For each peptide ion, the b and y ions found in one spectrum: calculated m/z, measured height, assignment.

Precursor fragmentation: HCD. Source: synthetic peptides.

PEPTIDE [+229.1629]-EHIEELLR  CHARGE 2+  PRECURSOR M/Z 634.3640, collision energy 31
175.119	85	y1
288.203	11	y2
359.213	55	b1
369.703	18	b4²⁺
401.287	49	y3
434.224	100	b5²⁺
455.261	11	y7²⁺
490.766	63	b6²⁺
496.272	41	b2
530.330	41	y4
547.308	11	b7²⁺
609.356	30	b3
659.372	23	y5
738.398	51	b4
772.456	29	y6
867.441	64	b5
909.515	70	y7
980.525	57	b6
1093.609	48	b7

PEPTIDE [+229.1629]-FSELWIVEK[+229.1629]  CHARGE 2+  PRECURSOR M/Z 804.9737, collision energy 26
376.276	93	y1
377.239	48	b1
464.271	18	b2
505.318	69	y2
593.313	71	b3
604.387	100	y3
706.397	99	b4
717.471	91	y4
892.477	91	b5
903.550	93	y5
1005.561	81	b6
1016.634	47	y6
1104.629	64	b7
1145.677	11	y7
1232.709	63	y8
1233.672	73	b8

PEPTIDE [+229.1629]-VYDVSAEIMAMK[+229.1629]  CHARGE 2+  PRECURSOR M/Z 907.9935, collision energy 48
329.239	53	b1
376.276	24	y1
492.302	14	b2
507.316	13	y2
578.353	10	y3
607.329	100	b3
706.397	18	b4
793.429	22	b5
864.466	13	b6
993.509	23	b7

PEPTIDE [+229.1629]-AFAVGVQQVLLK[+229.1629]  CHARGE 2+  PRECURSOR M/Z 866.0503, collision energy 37
301.207	56	b1
376.276	78	y1
448.276	61	b2
489.360	52	y2
519.313	100	b3
602.444	57	y3
618.381	70	b4
675.403	63	b5
701.512	27	y4
774.471	49	b6
829.571	21	y5
902.530	32	b7
957.629	30	y6
1030.588	35	b8
1056.698	9	y7
1113.719	50	y8
1129.657	29	b9
1212.788	20	y9
1242.741	22	b10
1283.825	14	y10
1355.825	11	b11
1430.893	12	y11

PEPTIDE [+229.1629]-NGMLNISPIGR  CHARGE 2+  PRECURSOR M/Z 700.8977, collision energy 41
175.119	100	y1
232.140	11	y2
344.213	19	b1
345.224	8	y3
401.235	20	b2
442.277	22	y4
529.309	16	y5
532.275	46	b3
642.393	5	y6
645.359	28	b4
756.436	9	y7
759.402	74	b5
869.520	9	y8
872.486	14	b6
959.518	14	b7
1000.561	2	y9
1057.582	13	y10

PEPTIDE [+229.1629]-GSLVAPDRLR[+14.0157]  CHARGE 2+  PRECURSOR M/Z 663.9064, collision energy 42
189.135	93	y1
287.192	31	b1
302.219	17	y2
374.224	58	b2
458.320	42	y3
487.308	82	b3
513.301	24	b8²⁺
569.843	15	b9²⁺
586.376	100	b4
657.413	78	b5
670.399	8	y5
741.437	5	y6
869.493	37	b7
1025.594	7	b8